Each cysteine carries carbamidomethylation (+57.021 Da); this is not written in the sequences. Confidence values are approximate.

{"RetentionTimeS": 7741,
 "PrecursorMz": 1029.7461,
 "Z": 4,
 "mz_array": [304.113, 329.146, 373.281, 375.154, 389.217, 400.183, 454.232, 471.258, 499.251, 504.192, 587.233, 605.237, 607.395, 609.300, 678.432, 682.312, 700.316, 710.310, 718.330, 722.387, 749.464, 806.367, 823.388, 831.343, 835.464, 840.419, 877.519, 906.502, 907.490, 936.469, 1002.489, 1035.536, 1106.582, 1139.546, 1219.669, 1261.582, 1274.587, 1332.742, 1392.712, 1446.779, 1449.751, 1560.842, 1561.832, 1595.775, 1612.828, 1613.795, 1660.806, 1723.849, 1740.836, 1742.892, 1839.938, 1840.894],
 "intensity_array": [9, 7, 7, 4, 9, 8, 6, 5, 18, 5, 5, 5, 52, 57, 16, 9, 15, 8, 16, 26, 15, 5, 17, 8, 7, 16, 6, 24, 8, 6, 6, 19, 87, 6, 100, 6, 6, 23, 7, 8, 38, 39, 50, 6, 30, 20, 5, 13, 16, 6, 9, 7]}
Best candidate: TSDAETLMETSLFGLNQGSFFVQYGGDNTQQAAPHILK
Confidence: 0.90
Mods: none
Elemental formula: C181H275N47O61S
Theoretical neutral mass: 4114.9582 Da
Mass error: -0.7 ppm
Share of listed intensity explained: 32%
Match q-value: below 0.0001
Peak labels: 373.281 (y3 +ILK), 607.395 (y5 +PH), 678.432 (y6 +A), 749.464 (y7 +A), 877.519 (y8 +Q), 1392.712 (y13), 1449.751 (y14 +G), 1612.828 (y15 +Y), 1740.836 (y16 +Q), 1839.938 (y17 +V), 1139.546 (y21(2+)), 304.113 (b3 +TSD), 375.154 (b4 +A), 504.192 (b5 +E), 605.237 (b6 +T), 718.330 (b7 +L), 1595.775 (y15-NH3), 1723.849 (y16-NH3), 587.233 (b6-H2O), 700.316 (b7-H2O), 831.343 (b8-H2O), 1261.582 (b12-H2O)
Probable second peptide in the scan: AVDNVNNIIAEALIGYDVR (2+), giving 389.217 (y3), 400.183 (b4), 499.251 (b5), 609.300 (y5), 722.387 (y6), 835.464 (y7), 840.419 (b8), 906.502 (y8), 1106.582 (y10), 1219.669 (y11), 1560.842 (y14)

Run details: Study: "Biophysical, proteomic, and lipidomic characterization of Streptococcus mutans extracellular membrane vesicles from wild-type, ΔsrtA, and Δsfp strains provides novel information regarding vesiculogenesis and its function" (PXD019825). The sample material stems from Streptococcus mutans serotype C. Sample conditions: material: cytoplasmic membrane; medium: Terleckyj defined medium; genotype: srtA deletion. Digestion protease: trypsin. MS/MS acquired on Q Exactive HF.